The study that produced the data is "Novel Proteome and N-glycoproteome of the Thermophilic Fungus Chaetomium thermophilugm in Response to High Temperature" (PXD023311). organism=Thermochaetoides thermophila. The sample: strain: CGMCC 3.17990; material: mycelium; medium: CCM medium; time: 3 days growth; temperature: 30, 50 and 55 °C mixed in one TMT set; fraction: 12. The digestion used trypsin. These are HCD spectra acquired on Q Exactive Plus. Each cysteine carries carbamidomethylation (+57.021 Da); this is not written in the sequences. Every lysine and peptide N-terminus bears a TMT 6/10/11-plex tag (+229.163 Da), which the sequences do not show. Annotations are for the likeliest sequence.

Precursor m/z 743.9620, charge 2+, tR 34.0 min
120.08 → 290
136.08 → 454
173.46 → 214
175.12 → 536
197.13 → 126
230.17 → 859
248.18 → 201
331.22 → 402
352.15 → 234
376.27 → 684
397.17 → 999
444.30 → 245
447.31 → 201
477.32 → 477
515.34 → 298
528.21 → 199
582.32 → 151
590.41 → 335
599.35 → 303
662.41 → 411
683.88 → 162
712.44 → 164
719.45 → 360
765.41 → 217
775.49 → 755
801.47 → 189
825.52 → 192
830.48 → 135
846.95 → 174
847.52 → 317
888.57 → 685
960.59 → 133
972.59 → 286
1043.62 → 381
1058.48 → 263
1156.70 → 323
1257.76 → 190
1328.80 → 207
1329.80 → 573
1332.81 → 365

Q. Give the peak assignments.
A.
imm(F): 120.08
y1: 175.12
cleaved tag: 230.17
b1: 331.22
b2: 444.30
b3: 515.34
y5-NH3: 582.32
y5: 599.35
b4: 662.41
y6: 712.44
b5: 775.49
y7: 825.52
b6: 888.57
y8: 972.59
y9: 1043.62
y10: 1156.70

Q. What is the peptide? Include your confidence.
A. TLAFLIPVVER [near certain]

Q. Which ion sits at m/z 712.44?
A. For m/z 712.44, the assignment is y6: the last 6 residues (IPVVER), charge 1+.

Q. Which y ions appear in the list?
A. y1, y5, y6, y7, y8, y9 and y10.